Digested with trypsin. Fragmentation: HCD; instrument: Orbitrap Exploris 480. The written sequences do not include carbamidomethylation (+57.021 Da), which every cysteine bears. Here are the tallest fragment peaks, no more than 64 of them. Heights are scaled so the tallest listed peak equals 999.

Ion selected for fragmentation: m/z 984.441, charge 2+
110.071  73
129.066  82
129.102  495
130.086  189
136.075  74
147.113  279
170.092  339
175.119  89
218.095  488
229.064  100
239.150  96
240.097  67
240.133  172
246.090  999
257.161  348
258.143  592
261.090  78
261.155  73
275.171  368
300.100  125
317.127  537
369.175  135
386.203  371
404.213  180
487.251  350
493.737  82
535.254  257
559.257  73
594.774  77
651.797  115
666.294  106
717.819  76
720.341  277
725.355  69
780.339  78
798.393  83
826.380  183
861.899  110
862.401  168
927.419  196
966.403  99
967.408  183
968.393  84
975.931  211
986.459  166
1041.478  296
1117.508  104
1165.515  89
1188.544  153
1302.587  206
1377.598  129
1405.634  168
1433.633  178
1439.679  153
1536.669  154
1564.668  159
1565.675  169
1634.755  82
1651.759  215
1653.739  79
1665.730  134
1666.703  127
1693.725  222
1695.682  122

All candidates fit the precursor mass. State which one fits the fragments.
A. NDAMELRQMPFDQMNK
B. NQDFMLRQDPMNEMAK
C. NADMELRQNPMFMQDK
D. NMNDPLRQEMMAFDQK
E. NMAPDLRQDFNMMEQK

E. Count the b and y ions that match: 3 for A, 2 for B, 2 for C, 6 for D and 21 for E.

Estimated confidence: 0.99
Annotation: 129.102 [y1-H2O], 130.086 [y1-NH3], 147.113 [y1], 218.095 [a2], 229.064 [b2-NH3], 246.090 [b2], 257.161 [y2-H2O], 258.143 [y2-NH3], 261.090 [int(ME)], 275.171 [y2], 300.100 [b3-NH3], 317.127 [b3], 386.203 [y3-H2O], 404.213 [y3], 535.254 [y4], 594.774 [b10 2+], 651.797 [b11 2+], 666.294 [y5], 720.341 [y11 2+], 725.355 [int(PDLRQD)], 780.339 [y6], 798.393 [b7], 826.380 [y13 2+], 861.899 [y14 2+], 862.401 [y14 2+ 13C], 975.931 [precursor-NH3 2+], 1041.478 [b9], 1188.544 [b10], 1302.587 [b11], 1405.634 [a12], 1433.633 [b12], 1439.679 [y11], 1536.669 [a13], 1564.668 [b13], 1565.675 [b13 13C], 1651.759 [y13]